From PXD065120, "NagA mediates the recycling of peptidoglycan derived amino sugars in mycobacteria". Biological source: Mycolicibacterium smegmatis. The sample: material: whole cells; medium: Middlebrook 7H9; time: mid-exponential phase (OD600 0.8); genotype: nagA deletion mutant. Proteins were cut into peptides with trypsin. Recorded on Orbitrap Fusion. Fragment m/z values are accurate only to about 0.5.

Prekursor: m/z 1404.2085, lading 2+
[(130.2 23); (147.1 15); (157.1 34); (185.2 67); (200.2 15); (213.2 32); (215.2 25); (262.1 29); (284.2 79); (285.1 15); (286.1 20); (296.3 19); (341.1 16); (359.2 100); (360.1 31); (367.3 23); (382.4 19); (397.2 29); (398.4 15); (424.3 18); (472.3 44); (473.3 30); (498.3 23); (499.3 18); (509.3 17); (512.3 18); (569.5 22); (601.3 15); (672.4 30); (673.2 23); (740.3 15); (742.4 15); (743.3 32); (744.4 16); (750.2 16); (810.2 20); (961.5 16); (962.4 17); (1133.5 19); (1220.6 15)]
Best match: AIVLTGQGSVFSAGADLSGDAFAAELPDK
Assignment confidence: confident
PTMs: none; Elemental formula: C124H195N31O43; Calculated monoisotopic mass: 2806.4025 Da; Precursor error: -0.0 ppm; Source protein: Enoyl-CoA hydratase (MSMEG_5639, A0R3Y5); Species: Mycolicibacterium smegmatis; Residues the ladder does not order: A1-I2, G6-G8, S9-L17, G19-D20, A21-F22
Ions assigned: 147.1 (y1) | 262.1 (y2) | 359.2 (y3) | 472.3 (y4) | 601.3 (y5) | 672.4 (y6) | 743.3 (y7) | 961.5 (y9) | 1133.5 (y11) | 1220.6 (y12) | 185.2 (b2) | 284.2 (b3) | 397.2 (b4) | 498.3 (b5) | 740.3 (b8) | 130.2 (y1-NH3) | 341.1 (y3-H2O) | 157.1 (a2) | 360.1 (y3 isotope) | 744.4 (y7 isotope)